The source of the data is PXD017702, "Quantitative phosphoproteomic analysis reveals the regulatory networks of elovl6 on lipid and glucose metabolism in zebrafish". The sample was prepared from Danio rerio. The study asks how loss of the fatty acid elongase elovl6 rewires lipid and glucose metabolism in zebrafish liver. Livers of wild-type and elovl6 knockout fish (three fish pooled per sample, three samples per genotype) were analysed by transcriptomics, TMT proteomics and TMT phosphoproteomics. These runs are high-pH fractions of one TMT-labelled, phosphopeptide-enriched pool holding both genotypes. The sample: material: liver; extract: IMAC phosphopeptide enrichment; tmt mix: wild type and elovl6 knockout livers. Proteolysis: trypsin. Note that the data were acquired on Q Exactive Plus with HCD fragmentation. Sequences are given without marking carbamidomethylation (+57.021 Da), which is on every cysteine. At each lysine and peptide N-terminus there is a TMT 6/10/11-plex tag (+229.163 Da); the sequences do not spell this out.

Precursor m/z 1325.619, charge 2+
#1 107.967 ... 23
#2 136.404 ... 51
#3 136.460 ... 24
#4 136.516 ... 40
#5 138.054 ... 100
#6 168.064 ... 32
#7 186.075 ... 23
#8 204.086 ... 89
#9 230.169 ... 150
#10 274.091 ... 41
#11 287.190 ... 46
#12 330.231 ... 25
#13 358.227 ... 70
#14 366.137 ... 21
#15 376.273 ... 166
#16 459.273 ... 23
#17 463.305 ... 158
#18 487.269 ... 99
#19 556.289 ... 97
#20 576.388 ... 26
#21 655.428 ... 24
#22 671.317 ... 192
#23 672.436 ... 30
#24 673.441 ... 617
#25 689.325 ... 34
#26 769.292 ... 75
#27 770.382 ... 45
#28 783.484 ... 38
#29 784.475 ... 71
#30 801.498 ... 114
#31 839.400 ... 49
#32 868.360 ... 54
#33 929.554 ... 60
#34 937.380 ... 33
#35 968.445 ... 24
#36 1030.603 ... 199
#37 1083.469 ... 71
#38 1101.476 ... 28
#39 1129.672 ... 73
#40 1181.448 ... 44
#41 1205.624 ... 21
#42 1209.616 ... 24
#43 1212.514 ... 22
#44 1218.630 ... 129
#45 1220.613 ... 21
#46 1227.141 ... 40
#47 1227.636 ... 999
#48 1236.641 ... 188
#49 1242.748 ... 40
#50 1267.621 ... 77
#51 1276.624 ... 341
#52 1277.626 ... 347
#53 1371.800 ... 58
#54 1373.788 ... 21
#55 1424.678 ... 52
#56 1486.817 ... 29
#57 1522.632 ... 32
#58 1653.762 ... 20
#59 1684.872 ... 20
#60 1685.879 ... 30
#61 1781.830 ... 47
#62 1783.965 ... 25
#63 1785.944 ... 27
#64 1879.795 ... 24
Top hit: GAES[+79.9663]DVS[+79.9663]EDELVTQQPLSK, high
Modifications: phosphorylation on S4 and phosphorylation on S7 | Formula: C100[13C]8H180N24[15N]2O46P2 | Matched intensity: 53% | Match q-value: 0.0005 | Protein match: Zinc finger CCCH domain-containing protein 13 isoform X1 (zc3h13, A0AC58J6R4) | Residues whose order the peaks leave open: S4-D5, S7-E8
Ion assignments:
230.169: intact tag
287.190: b1
330.231: a2
358.227: b2
376.273: y1
459.273: a3
463.305: y2
487.269: b3
556.289: b4-H3PO4
576.388: y3
655.428: y4-H2O
671.317: b5-H3PO4
673.441: y4
769.292: b5
770.382: b6-H3PO4
783.484: y5-H2O
784.475: y5-NH3
801.498: y5
868.360: b6
929.554: y6
937.380: b7-H3PO4
1030.603: y7
1129.672: y8
1181.448: b9-H3PO4
1242.748: y9
1276.624: prec-H3PO4++
1371.800: y10
1486.817: y11
1522.632: b12-H3PO4
1684.872: y13-H3PO4
1685.879: y13-H3PO4 M+1
1783.965: y14-H3PO4
1879.795: b15-H3PO4